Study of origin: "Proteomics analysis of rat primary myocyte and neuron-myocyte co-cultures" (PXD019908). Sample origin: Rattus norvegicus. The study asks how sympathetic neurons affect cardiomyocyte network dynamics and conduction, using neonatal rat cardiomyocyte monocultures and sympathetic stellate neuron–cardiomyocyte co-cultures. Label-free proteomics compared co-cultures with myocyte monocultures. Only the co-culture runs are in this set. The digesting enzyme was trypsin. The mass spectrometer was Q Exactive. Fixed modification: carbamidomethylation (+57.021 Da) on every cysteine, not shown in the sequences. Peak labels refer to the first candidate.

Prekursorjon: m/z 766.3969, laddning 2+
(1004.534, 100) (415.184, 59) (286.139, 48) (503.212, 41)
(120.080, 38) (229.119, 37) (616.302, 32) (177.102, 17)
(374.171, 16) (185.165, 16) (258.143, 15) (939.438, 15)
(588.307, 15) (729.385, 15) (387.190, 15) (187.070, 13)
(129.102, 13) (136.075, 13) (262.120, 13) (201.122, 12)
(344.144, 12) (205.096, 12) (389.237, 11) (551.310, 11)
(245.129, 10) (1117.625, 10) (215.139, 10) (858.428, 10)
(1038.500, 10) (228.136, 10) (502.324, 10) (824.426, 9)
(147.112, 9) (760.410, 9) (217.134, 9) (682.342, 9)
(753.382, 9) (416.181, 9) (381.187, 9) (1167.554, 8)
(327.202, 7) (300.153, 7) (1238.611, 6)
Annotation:
mz,ion
147.112,y1
389.237,y3
502.324,y4
760.410,y6
1004.534,y8
1117.625,y9
187.070,b2
286.139,b3
415.184,b4
129.102,y1-H2O
1238.611,b11-H2O
258.143,a3
387.190,a4
201.122,internal VE-CO
217.134,internal PF-CO
229.119,internal VE
245.129,internal PF
344.144,internal DVE
374.171,internal PFE
503.212,internal PFEE
616.302,internal PFEEI
729.385,internal PFEEIL
120.080,imm(F)
Peptide call: ADVEIPFEEILEK, probability 99%
PTMs: none; Theoretical neutral mass: 1530.7817 Da; Mass error: -1.6 ppm; Bond coverage: 8 of 12; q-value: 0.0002; Protein: Wolframin ER transmembrane glycoprotein (Wfs1, E9PT53); Residues: 136-148; Order not fixed by the main ion series: A1-D2, P6-F7, L11-E12